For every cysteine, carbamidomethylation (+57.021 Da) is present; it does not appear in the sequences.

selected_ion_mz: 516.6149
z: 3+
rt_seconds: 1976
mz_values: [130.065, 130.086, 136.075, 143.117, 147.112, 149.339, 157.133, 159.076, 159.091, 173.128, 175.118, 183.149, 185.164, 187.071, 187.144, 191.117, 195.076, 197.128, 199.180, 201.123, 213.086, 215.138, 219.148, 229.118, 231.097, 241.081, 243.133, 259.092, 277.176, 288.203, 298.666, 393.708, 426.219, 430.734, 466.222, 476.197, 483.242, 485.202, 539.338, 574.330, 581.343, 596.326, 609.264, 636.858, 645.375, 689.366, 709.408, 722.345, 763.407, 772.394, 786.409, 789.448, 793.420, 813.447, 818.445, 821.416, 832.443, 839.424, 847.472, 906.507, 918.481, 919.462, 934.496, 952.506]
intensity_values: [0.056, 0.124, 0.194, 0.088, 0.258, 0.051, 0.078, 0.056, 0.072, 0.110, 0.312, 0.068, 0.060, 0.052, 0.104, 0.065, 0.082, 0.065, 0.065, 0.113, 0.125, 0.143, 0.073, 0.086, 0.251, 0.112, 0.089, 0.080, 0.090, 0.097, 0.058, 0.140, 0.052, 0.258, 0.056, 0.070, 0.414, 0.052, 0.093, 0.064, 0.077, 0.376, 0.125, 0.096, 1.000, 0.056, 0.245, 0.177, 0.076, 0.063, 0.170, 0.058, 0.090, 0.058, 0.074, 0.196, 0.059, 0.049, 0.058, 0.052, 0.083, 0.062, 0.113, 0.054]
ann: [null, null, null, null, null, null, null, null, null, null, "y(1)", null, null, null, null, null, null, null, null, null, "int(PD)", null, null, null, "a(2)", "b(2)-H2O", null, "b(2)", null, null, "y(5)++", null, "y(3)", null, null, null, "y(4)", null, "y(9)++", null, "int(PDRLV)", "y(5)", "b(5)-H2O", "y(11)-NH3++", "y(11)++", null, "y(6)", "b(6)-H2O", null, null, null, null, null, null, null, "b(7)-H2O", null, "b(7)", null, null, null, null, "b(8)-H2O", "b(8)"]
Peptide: EEPDRLVLLGNHR (confidence 50%); alternatively EEPDRLVILGNHR (confidence 50%)
Mass alone cannot separate the I and L versions.
Observed mass: 1546.823 Da

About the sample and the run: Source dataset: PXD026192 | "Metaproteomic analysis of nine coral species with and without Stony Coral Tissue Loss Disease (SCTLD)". Conditions of this sample: organism: Dichocoenia stokesii; material: coral nubbin (tissue with skeleton). The protein sample was treated with trypsin for digestion. Instrument | Orbitrap Fusion Lumos.